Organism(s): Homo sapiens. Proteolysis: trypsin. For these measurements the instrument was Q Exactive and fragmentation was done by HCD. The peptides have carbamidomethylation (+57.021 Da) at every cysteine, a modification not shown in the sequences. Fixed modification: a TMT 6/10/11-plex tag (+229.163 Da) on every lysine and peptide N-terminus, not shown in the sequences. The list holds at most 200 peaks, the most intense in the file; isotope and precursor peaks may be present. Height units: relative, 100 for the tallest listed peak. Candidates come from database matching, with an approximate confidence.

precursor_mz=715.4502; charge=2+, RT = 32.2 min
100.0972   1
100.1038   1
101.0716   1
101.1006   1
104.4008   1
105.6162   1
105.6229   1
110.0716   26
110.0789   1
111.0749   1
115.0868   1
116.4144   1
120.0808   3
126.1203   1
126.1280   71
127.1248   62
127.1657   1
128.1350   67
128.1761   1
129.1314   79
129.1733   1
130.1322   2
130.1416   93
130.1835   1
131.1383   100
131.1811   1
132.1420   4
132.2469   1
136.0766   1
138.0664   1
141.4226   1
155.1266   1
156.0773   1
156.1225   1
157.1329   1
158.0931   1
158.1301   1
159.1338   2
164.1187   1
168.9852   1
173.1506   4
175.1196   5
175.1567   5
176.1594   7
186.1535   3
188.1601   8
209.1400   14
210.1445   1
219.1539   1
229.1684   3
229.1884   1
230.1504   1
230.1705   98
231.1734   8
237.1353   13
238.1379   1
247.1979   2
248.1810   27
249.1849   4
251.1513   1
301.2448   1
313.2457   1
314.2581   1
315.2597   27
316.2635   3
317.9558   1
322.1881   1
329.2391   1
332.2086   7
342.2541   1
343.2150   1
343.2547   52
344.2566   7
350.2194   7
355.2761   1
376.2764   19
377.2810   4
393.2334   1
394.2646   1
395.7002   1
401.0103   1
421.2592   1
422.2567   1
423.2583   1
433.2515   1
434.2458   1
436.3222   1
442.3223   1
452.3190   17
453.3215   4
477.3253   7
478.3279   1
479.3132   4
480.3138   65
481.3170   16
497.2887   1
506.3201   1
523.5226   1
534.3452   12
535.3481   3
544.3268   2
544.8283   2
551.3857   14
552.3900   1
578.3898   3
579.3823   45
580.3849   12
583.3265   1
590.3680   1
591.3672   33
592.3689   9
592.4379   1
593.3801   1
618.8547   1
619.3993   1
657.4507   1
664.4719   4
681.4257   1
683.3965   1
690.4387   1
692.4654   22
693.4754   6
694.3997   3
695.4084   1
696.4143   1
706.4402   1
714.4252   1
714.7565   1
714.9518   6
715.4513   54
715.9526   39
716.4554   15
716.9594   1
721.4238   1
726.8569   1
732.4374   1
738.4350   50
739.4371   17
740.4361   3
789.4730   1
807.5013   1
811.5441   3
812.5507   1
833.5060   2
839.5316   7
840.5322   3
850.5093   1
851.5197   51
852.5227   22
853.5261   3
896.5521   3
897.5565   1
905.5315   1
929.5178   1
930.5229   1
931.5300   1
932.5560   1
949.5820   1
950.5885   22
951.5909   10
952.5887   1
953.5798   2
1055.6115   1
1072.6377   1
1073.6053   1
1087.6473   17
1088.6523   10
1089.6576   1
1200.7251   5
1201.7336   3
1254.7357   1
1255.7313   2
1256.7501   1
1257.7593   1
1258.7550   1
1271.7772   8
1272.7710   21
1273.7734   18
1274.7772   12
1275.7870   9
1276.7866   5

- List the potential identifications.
  LHVIFGGTK (99%)

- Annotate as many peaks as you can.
  110.0716: imm H, 111.0749: imm H+i, 120.0808: imm F, 126.1203: tag reporter, 126.1280: tag reporter, 127.1248: tag reporter, 128.1350: tag reporter, 129.1314: tag reporter, 130.1322: tag reporter, 130.1416: tag reporter, 131.1383: tag reporter, 132.1420: tag reporter+i, 209.1400: int HV-CO, 210.1445: int HV-CO+i, 230.1705: cleaved tag, 231.1734: cleaved tag+i, 237.1353: int HV, 238.1379: int HV+i, 315.2597: a1, 316.2635: a1+i, 343.2547: b1, 344.2566: b1+i, 350.2194: int HVI, 376.2764: y1, 377.2810: y1+i, 452.3190: a2, 453.3215: a2+i, 477.3253: y2, 478.3279: y2+i, 480.3138: b2, 481.3170: b2+i, 497.2887: int HVIF, 534.3452: y3, 535.3481: y3+i, 544.3268: y8²⁺, 544.8283: y8²⁺+i, 551.3857: a3, 552.3900: a3+i, 579.3823: b3, 580.3849: b3+i, 591.3672: y4, 592.3689: y4+i, 664.4719: a4, 692.4654: b4, 706.4402: prec-H2O²⁺, 715.4513: prec²⁺, 715.9526: prec²⁺+i, 716.4554: prec²⁺+2i, 716.9594: prec²⁺+3i, 738.4350: y5, 739.4371: y5+i, 740.4361: y5+2i, 811.5441: a5, 812.5507: a5+i, 833.5060: y6-H2O, 839.5316: b5, 840.5322: b5+i, 851.5197: y6, 852.5227: y6+i, 853.5261: y6+2i, 896.5521: b6, 897.5565: b6+i, 950.5885: y7, 951.5909: y7+i, 952.5887: y7+2i, 953.5798: b7, 1087.6473: y8, 1088.6523: y8+i, 1089.6576: y8+2i

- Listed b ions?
  b1, b2, b3, b4, b5, b6 and b7.

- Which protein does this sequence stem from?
  Endoplasmic reticulum transmembrane helix translocase (ATP13A1, Q9HD20), residues 381 to 389.

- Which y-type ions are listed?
  y1, y2, y3, y4, y5, y6, y7 and y8.

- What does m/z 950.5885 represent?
  The signal at m/z 950.5885 corresponds to y7, namely the last 7 residues (VIFGGTK), charge 1+.